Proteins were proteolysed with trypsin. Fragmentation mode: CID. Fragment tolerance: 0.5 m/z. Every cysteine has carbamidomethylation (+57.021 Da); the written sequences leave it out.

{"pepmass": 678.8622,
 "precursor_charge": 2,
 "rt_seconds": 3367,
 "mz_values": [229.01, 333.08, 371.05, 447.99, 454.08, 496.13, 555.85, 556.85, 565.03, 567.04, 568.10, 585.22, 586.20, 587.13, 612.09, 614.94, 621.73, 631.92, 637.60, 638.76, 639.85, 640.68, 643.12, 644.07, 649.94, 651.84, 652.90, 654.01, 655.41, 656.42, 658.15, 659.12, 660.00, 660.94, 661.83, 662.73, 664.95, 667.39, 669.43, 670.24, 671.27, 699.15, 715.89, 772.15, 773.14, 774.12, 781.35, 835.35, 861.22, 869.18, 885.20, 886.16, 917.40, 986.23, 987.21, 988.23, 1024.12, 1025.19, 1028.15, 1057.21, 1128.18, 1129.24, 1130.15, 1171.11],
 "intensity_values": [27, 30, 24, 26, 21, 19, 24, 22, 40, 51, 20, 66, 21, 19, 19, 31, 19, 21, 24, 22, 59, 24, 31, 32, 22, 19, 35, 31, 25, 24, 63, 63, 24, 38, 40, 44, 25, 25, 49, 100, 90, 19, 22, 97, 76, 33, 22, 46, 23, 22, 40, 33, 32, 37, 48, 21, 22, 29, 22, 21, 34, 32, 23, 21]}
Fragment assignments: b2+ 229.01, y2+ 333.08, b4+ 371.05, y3+ 447.99, b5-H2O+ 454.08, b6-H2O+ 567.04, b6-H2O+ 13C 568.10, b6+ 585.22, b6+ 13C 586.20, y5+ 658.15, precursor-H2O++ 669.43, b7+ 699.15, y6+ 772.15, y7+ 885.20, y8+ 986.23, b10+ 1024.12, y9+ 1057.21, y10+ 1128.18
First choice: VEAATINPIDWK
How sure: 99%
Chemical formula: C62H97N15O19
Mass error: +1.0 ppm
Cleavages seen: 8 of 11
Precursor neutral mass: 1355.710 Da